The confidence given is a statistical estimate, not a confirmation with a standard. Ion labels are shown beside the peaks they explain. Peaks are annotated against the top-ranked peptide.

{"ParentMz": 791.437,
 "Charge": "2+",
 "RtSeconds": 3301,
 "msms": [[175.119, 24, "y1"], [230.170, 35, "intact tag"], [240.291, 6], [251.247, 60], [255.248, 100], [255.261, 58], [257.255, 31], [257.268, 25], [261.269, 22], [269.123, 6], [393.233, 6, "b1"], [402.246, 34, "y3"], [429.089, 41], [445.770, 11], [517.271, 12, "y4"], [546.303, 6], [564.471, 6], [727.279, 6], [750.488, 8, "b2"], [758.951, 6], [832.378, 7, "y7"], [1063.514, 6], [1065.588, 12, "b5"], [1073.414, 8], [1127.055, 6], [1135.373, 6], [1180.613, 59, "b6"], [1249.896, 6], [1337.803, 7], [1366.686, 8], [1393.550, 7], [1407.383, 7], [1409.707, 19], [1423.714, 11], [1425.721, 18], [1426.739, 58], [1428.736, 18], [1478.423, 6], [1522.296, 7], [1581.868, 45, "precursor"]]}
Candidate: (tmt)-YK(tmt)AEDDVQR 98%
Modifications: a TMT 6/10/11-plex tag on the N-terminus and a TMT 6/10/11-plex tag on K2 | Chemical formula: C63[13C]8H114N16[15N]2O22 | Bonds covered: 5 of 8 | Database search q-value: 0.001 | Observed mass: 1580.859 Da | Order not shown by the fragments: A3-D5, V7-Q8

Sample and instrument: In terms of species, the sample is from Cyprinodon variegatus. Sample details: run type: fraction series; material: liver; sex: male; TMT mix: 5 ethinyl estradiol 100 ng/L pools and 5 solvent control (DMSO) pools; time: 7 days exposure. enzyme=trypsin. Measured on LTQ Orbitrap Elite.